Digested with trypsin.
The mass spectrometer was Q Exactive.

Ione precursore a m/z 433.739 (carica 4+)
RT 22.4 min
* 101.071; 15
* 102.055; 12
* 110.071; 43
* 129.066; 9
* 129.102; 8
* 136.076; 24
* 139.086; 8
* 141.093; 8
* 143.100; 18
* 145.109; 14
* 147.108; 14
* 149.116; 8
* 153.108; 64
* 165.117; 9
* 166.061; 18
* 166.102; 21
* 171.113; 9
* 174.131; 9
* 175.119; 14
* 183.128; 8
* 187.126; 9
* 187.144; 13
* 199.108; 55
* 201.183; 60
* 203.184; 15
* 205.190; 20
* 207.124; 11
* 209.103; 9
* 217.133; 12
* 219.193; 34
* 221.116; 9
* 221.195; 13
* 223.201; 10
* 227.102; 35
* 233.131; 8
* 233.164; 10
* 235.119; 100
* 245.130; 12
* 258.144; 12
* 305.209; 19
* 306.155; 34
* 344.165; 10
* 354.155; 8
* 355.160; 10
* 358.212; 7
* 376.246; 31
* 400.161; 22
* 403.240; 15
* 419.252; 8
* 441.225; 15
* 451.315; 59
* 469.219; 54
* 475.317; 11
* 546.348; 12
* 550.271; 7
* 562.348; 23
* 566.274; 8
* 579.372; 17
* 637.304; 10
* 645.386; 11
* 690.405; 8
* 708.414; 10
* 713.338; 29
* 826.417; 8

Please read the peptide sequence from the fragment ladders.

From precursor m/z 433.739 and charge 4+, the neutral mass comes to 1730.927 Da.

y series, reading in from the C-terminus, initial value water plus a proton (19.018):
y1 451.315: +432.297 = K(+304.21)
y2 579.372: +128.057 = Q
y3 708.414: +129.042 = E
Spacing between the final y ion and MH+: 1023.52 = a gap, not read here

b series | from N-terminus | start H+ (1.007):
b2 235.119: +234.112 = maybe A + Y, or F + S, or H + P; order not shown
b3 306.155: +71.036 = A
b4 469.219: +163.064 = Y
b5 566.274: +97.055 = P
b6 713.338: +147.064 = F
b7 826.417: +113.079 = L/I

The complement of y 708.414 lies 198.11 from b 826.417: maybe P + T; order not shown

Reading, N- to C-terminus: {234.112}AYPFL{198.11}EQK[+304.2054] (unresolved stretches are given as masses). I and L are not distinguished.

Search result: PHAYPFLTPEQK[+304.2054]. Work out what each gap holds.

Gap 234.112 -> PH (234.112)
Gap 198.11 -> TP (198.100)
The whole peptide comes to 1730.930 Da, against 1730.927 measured.

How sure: 0.99
Annotated peaks: 235.119 b2+; 451.315 y1+; 469.219 b4+; 110.071 immonium H; 306.155 b3+; 713.338 b6+; 136.076 immonium Y; 562.348 y2-NH3+; 305.209 whole tag; 579.372 y2+; 441.225 a4+; 403.240 y4++; 101.071 immonium Q; 102.055 immonium E; 207.124 a2+; 355.160 int PEQ; 708.414 y3+; 826.417 b7+; 566.274 b5+; 690.405 y3-H2O+; 358.212 int PFL